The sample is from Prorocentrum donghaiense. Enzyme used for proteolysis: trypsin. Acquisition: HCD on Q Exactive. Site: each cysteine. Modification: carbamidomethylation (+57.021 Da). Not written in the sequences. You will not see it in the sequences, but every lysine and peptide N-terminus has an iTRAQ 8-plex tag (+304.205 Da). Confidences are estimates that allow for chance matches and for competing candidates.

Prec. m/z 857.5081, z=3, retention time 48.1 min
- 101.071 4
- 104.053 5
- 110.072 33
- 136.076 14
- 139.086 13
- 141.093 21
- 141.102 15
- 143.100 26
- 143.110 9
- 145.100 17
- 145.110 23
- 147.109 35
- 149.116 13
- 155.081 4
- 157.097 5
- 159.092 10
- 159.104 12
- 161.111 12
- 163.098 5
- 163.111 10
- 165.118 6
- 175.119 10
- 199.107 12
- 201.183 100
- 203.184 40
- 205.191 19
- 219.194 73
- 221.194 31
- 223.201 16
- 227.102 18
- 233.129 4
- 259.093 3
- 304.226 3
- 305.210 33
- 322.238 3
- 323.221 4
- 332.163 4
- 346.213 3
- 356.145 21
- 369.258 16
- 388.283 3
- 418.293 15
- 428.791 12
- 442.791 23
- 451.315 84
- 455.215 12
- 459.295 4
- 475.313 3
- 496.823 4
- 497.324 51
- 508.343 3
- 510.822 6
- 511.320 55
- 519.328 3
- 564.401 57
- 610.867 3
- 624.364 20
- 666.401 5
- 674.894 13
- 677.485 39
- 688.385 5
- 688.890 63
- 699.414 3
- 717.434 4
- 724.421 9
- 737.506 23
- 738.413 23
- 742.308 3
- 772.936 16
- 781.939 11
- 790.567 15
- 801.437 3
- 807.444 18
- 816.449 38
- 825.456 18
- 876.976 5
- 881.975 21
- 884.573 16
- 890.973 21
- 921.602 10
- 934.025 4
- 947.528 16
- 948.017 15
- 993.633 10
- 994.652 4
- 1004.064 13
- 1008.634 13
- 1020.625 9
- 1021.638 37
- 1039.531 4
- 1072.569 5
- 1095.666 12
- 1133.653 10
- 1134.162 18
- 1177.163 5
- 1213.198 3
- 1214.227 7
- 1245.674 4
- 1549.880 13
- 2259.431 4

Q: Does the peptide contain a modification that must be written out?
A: No.

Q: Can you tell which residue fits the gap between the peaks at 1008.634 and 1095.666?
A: The gap is 87.032, which matches serine (S), residue mass 87.032.

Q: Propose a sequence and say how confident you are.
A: KFHPEEVSSMILLK 0.99

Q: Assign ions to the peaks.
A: 104.053: immonium M, 110.072: immonium H, 199.107: internal-PE-CO, 227.102: internal-PE, 259.093: internal-EE, 305.210: cleaved tag, 332.163: internal-SMI, 356.145: internal-PEE, 369.258: b1²⁺, 442.791: b2²⁺, 451.315: y1, 511.320: b3²⁺, 564.401: y2, 624.364: b5²⁺, 677.485: y3, 688.890: b6²⁺, 737.506: b1, 738.413: b7²⁺, 772.936: b8-H2O²⁺, 781.939: b8²⁺, 790.567: y4, 816.449: b9-H2O²⁺, 825.456: b9²⁺, 881.975: b10-H2O²⁺, 884.573: b2, 890.973: b10²⁺, 921.602: y5, 947.528: b11²⁺, 993.633: a3, 1004.064: b12²⁺, 1008.634: y6, 1021.638: b3, 1095.666: y7, 1549.880: y11

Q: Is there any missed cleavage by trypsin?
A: The number of missed sites is 1: after K1.

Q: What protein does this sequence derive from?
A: Heat shock protein 70 (PCOR1329_LOCUS26384, A0ABN9S5Q2, Prorocentrum cordatum), residues 149 to 162; it is shared, with other genes numbering 3.

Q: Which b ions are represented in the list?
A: b1, b2, b3, b5, b6, b7, b8, b9, b10, b11 and b12.

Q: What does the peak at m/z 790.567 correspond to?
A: What appears at m/z 790.567 is y4, namely the last 4 residues (ILLK), charge 1+.